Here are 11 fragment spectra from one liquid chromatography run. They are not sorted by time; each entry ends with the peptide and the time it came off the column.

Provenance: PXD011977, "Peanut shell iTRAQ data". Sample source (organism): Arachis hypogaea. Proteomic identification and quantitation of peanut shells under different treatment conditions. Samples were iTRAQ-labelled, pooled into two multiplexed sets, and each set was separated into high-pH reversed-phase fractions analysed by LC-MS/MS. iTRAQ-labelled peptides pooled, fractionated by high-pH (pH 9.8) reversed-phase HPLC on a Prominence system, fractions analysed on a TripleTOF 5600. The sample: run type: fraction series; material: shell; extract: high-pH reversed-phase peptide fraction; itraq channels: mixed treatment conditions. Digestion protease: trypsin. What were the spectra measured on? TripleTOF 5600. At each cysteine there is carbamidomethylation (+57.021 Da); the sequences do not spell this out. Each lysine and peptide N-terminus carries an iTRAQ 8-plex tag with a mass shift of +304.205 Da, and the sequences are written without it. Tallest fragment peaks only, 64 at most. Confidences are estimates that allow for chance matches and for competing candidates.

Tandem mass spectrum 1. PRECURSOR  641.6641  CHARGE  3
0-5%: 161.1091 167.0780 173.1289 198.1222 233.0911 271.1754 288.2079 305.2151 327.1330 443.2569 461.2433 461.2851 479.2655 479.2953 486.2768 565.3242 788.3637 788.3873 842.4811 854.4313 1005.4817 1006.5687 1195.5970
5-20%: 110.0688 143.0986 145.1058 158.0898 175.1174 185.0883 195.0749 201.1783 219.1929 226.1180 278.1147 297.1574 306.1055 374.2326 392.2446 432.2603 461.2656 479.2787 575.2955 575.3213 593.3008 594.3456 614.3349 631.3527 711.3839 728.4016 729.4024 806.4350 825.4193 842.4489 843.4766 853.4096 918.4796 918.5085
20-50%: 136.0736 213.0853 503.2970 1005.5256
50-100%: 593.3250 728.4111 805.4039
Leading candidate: SSNPDIYNPQAGSLR
Reliability: near certain, 99%
Ion assignments:
- y1, 175.1174
- y2, 288.2079
- y4, 432.2603
- y5, 503.2970
- y6, 631.3527
- y7, 728.4016
- y8, 842.4489
- y9, 1005.5256
- b1, 392.2446
- b2, 479.2787
- b3, 593.3250
- b5, 805.4039
- b6, 918.4796
- b8, 1195.5970
- y1-NH3, 158.0898
- y2-NH3, 271.1754
- y5-NH3, 486.2768
- y6-NH3, 614.3349
- y7-NH3, 711.3839
- y8-NH3, 825.4193
- b2-H2O, 461.2656
- b5-NH3, 788.3637
- a3, 565.3242
- PQ internal, 226.1180
- YN internal, 278.1147
- PQA internal, 297.1574
- NPD internal, 327.1330
- immonium Y, 136.0736
- cleaved tag, 305.2151
RT (min): 13.1

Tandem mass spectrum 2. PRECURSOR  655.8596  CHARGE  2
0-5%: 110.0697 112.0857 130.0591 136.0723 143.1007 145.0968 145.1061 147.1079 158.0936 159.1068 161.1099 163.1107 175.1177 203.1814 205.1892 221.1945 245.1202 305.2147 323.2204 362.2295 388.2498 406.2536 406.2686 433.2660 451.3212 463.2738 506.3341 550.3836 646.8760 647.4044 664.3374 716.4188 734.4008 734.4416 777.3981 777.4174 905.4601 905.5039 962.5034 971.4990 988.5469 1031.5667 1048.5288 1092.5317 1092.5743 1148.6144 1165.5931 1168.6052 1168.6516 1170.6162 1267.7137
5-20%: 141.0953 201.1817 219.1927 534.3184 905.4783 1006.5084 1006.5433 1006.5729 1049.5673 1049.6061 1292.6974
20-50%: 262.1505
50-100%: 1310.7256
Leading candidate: TGAISLSDSR
Reliability: near certain, 99%
Ion assignments:
- y1, 175.1177
- y2, 262.1505
- y6, 664.3374
- y7, 777.4174
- y9, 905.4601
- b1, 406.2536
- b2, 463.2738
- b3, 534.3184
- b4, 647.4044
- b5, 734.4416
- b8, 1049.5673
- y1-NH3, 158.0936
- y2-NH3, 245.1202
- b5-H2O, 716.4188
- b8-H2O, 1031.5667
- prec, 1310.7256
- immonium R-NH3, 112.0857
- cleaved tag, 305.2147
RT (min): 10.7

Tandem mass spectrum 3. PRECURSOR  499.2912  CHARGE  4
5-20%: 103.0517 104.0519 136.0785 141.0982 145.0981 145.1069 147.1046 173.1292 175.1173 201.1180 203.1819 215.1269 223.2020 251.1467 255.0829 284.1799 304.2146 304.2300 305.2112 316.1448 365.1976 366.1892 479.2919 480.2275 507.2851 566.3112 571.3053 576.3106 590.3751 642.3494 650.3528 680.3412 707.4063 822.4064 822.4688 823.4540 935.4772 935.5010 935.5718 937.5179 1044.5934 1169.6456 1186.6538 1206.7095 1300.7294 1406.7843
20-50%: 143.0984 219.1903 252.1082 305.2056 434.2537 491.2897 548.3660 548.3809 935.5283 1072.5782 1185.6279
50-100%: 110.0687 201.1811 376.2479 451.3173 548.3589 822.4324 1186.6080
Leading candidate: AMSLDIHNLFPK
Reliability: near certain, 99%
Ion assignments:
- y1, 451.3173
- y2, 548.3660
- b1, 376.2479
- b2, 507.2851
- b4, 707.4063
- b5, 822.4324
- b6, 935.5283
- b7, 1072.5782
- b8, 1186.6080
- b9++, 650.3528
- b3-H2O, 576.3106
- a2, 479.2919
- HN internal, 252.1082
- immonium M, 104.0519
- immonium H, 110.0687
- cleaved tag, 305.2112
RT (min): 35.3

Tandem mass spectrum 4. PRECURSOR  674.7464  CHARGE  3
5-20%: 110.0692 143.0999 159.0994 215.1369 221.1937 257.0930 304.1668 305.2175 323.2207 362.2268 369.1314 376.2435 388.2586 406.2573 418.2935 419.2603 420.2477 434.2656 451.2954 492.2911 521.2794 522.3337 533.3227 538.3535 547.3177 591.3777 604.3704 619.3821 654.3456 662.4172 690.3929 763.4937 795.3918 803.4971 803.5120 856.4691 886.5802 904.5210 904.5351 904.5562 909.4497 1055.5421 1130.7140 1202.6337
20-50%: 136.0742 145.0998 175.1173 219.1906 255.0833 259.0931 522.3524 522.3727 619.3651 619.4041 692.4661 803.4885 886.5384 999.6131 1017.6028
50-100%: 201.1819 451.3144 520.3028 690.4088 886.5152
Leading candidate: TNVALTLLEAGLAK
Reliability: near certain, 99%
Ion assignments:
- y1, 451.3144
- y2, 522.3524
- y4, 692.4661
- y5, 763.4937
- b1, 406.2573
- b2, 520.3028
- b3, 619.3651
- b4, 690.4088
- b5, 803.4971
- b6, 904.5351
- b7, 1017.6028
- b8, 1130.7140
- b6-H2O, 886.5384
- b7-H2O, 999.6131
- a3, 591.3777
RT (min): 52.8

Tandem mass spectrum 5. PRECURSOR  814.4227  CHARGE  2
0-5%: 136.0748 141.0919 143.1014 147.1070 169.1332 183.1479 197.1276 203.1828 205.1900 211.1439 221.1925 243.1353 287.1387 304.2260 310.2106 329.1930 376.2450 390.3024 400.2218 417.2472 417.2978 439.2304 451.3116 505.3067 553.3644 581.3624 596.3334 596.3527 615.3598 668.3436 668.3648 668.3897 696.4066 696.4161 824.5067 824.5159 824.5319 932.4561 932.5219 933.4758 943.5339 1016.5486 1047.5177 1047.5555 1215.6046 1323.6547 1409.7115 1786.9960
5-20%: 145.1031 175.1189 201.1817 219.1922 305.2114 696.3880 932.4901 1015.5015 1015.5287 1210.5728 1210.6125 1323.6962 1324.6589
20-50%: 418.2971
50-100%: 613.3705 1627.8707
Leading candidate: LYDGFDPVLER
Reliability: near certain, 99%
Ion assignments:
- y1, 175.1189
- y3, 417.2472
- y5, 613.3705
- y8, 932.4901
- y9, 1047.5177
- y10, 1210.5728
- b1, 418.2971
- b2, 581.3624
- b3, 696.3880
- b6, 1015.5015
- y2-NH3, 287.1387
- y3-NH3, 400.2218
- y5-NH3, 596.3334
- a1, 390.3024
- a2, 553.3644
- a3, 668.3897
- prec, 1627.8707
- PV-CO internal, 169.1332
- PV internal, 197.1276
- LE internal, 243.1353
- PVL internal, 310.2106
- immonium Y, 136.0748
- cleaved tag, 305.2114
RT (min): 34.3

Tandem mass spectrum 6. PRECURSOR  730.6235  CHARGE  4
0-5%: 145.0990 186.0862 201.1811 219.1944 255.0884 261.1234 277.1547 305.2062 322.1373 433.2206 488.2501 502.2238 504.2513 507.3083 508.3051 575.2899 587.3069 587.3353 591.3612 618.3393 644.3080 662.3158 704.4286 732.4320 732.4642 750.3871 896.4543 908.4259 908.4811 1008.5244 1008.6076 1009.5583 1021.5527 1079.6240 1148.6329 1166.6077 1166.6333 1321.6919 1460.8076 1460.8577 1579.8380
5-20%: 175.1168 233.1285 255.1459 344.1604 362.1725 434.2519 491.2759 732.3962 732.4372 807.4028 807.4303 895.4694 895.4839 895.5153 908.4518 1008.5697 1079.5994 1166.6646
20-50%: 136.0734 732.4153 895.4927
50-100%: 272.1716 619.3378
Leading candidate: EGQIYLASPYTAAASALTGYVTDPR
Reliability: near certain, 99%
Ion assignments:
- y1, 175.1168
- y2, 272.1716
- y4, 488.2501
- y5, 587.3069
- y6, 750.3871
- y7, 807.4028
- y8, 908.4518
- y13, 1321.6919
- b1, 434.2519
- b2, 491.2759
- b3, 619.3378
- b4, 732.4153
- b5, 895.4839
- b6, 1008.5697
- b7, 1079.5994
- b8, 1166.6333
- y2-NH3, 255.1459
- b8-H2O, 1148.6329
- a4, 704.4286
- GQ internal, 186.0862
- PY-CO internal, 233.1285
- PY internal, 261.1234
- IY internal, 277.1547
- TGY internal, 322.1373
- PYT-H2O internal, 344.1604
- PYT internal, 362.1725
- immonium Y, 136.0734
RT (min): 52.1

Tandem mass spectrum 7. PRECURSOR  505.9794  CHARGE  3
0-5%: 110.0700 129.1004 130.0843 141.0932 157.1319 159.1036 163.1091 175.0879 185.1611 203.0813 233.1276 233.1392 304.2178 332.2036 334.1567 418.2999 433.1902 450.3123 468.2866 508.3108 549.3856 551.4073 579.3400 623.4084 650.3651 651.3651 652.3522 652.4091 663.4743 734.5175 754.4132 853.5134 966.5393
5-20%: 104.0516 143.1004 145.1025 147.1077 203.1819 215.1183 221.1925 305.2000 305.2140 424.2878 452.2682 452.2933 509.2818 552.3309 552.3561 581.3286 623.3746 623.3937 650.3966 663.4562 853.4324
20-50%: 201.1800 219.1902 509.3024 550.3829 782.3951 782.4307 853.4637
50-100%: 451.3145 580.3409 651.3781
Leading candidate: FGAAMALVK
Reliability: near certain, 99%
Ion assignments:
- y1, 451.3145
- y2, 550.3829
- y3, 663.4743
- y4, 734.5175
- b2, 509.3024
- b3, 580.3409
- b4, 651.3781
- b5, 782.4307
- b6, 853.4637
- b7, 966.5393
- a1, 424.2878
- immonium M, 104.0516
- cleaved tag, 305.2140
RT (min): 33.8

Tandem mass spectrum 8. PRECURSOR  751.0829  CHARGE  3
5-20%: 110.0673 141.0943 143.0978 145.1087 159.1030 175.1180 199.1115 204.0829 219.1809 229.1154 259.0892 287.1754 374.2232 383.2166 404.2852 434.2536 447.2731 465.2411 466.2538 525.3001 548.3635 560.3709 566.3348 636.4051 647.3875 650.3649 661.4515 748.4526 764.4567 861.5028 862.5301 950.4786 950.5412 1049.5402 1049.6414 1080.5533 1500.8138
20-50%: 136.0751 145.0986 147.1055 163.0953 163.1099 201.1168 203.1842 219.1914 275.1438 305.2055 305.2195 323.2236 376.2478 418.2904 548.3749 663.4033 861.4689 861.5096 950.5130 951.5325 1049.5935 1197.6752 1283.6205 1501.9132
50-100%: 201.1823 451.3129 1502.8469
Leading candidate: AALSTSDVVELPTPDK
Reliability: near certain, 99%
Ion assignments:
- y1, 451.3129
- y2, 566.3348
- y3, 663.4033
- y4, 764.4567
- y5, 861.5028
- b1, 376.2478
- b3, 560.3709
- b5, 748.4526
- b7, 950.5130
- b8, 1049.5935
RT (min): 25.0

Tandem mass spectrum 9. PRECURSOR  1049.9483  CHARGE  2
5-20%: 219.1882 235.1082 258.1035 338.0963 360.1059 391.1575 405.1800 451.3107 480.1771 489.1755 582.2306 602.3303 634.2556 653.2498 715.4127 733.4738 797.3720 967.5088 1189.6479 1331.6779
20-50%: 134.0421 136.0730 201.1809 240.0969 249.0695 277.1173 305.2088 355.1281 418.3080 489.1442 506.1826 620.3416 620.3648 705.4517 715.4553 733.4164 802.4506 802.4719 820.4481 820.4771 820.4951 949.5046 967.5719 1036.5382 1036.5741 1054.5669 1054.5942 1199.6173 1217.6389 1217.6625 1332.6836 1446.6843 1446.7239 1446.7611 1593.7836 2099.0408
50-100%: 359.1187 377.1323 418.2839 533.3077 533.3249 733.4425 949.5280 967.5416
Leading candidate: LDSLSFSYNNFEEDD
Reliability: near certain, 99%
Ion assignments:
- y2, 249.0695
- b2, 533.3249
- b3, 620.3648
- b4, 733.4425
- b5, 820.4771
- b6, 967.5416
- b7, 1054.5669
- b8, 1217.6389
- b9, 1331.6779
- y3-H2O, 360.1059
- y4-H2O, 489.1442
- b5-H2O, 802.4506
- b6-H2O, 949.5280
- b7-H2O, 1036.5741
- b8-H2O, 1199.6173
- a8, 1189.6479
- immonium Y, 136.0730
RT (min): 48.5

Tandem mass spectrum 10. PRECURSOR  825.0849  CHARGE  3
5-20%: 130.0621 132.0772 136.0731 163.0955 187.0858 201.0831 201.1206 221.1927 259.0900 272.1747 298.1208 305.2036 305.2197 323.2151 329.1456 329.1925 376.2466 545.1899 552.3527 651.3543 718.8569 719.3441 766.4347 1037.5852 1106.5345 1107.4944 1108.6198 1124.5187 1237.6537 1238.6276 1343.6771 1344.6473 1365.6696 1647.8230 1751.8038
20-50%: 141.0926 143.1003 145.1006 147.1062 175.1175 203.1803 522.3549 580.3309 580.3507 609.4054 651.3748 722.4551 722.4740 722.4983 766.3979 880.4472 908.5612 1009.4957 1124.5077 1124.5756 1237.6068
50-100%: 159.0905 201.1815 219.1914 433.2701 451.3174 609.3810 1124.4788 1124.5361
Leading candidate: QFADNEDLQAEWLSAK
Reliability: near certain, 99%
Ion assignments:
- y1, 451.3174
- y2, 522.3549
- y3, 609.3810
- y4, 722.4740
- y5, 908.5612
- y6, 1037.5852
- y7, 1108.6198
- b1, 433.2701
- b2, 580.3309
- b3, 651.3748
- b4, 766.3979
- b5, 880.4472
- b6, 1009.4957
- b7, 1124.5187
- b8, 1237.6068
- b9, 1365.6696
- b12, 1751.8038
- b7-NH3, 1107.4944
- a2, 552.3527
- QAE internal, 329.1456
- immonium W, 159.0905
RT (min): 32.3

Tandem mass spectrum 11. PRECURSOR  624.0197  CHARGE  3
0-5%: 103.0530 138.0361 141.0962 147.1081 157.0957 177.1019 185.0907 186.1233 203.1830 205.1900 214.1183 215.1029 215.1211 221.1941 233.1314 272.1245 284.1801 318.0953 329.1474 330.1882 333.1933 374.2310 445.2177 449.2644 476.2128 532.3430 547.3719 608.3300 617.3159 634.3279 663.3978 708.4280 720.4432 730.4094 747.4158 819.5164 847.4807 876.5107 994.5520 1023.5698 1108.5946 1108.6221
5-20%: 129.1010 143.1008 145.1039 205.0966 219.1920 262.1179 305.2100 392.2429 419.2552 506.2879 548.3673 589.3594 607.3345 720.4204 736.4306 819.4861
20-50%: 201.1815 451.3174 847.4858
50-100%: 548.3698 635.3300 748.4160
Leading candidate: SGGELVFGGVDPK
Reliability: near certain, 99%
Ion assignments:
- y1, 451.3174
- y2, 548.3698
- y3, 663.3978
- y5, 819.4861
- y6, 876.5107
- y7, 1023.5698
- b1, 392.2429
- b2, 449.2644
- b3, 506.2879
- b4, 635.3300
- b5, 748.4160
- b6, 847.4807
- b7, 994.5520
- b9, 1108.5946
- b4-H2O, 617.3159
- b5-H2O, 730.4094
- a4, 607.3345
- a5, 720.4204
- GV-CO internal, 129.1010
- GV internal, 157.0957
- FG-CO internal, 177.1019
- FG internal, 205.0966
- GGV internal, 214.1183
- VD internal, 215.1029
- FGG internal, 262.1179
- GVD internal, 272.1245
- GGVD internal, 329.1474
- cleaved tag, 305.2100
RT (min): 21.4